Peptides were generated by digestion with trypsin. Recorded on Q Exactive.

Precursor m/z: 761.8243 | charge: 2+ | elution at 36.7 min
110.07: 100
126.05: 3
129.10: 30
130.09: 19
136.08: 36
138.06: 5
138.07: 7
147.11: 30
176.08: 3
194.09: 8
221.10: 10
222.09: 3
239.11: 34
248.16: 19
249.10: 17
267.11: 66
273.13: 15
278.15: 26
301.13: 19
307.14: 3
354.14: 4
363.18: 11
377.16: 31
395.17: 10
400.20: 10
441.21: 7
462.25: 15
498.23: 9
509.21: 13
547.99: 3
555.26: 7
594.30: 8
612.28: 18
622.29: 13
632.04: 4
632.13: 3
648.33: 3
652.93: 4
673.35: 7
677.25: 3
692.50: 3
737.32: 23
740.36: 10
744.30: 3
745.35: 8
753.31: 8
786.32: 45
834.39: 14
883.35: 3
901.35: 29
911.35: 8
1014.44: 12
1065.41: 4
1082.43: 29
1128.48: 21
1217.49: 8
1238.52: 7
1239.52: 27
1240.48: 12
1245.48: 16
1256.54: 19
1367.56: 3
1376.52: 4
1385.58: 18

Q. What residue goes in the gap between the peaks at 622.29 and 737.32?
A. The spacing comes out at 115.03. That corresponds to aspartate (D), residue mass 115.03.

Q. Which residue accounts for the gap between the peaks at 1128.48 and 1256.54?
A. The peaks are 128.06 apart, matching glutamine (Q) with residue mass 128.06.

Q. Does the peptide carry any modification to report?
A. Yes, specifically propionamide on C7.

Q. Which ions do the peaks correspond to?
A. 110.07 = Imm-H, 129.10 = y1-H2O, 130.09 = y1-NH3, 136.08 = Imm-Y, 147.11 = y1, 239.11 = a2, 249.10 = b2-H2O, 267.11 = b2, 278.15 = y2, 377.16 = b3-H2O, 395.17 = b3, 441.21 = y3, 498.23 = y4, 509.21 = b4, 555.26 = y5, 594.30 = a5, 612.28 = y6, 622.29 = b5, 737.32 = b6, 753.31 = parent-NH3++, 786.32 = y7, 883.35 = y8-H2O, 901.35 = y8, 911.35 = b7, 1014.44 = y9, 1065.41 = b10-NH3, 1082.43 = b10, 1128.48 = y10, 1217.49 = a11, 1238.52 = y11-H2O, 1239.52 = y11-NH3, 1245.48 = b11, 1256.54 = y11, 1367.56 = y12-H2O, 1376.52 = b12, 1385.58 = y12

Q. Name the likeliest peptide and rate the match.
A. HEQNIDC(pam)GGGYMK - 0.90

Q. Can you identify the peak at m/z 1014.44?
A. m/z 1014.44 corresponds to y9, i.e. the last 9 residues (IDCGGGYMK), charge 1+.

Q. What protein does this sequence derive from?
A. Calreticulin (MEDL_18512, A0A8S3R7D4), residues 99 to 111 (not unique: other genes encoding it, 1).

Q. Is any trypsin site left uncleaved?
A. None.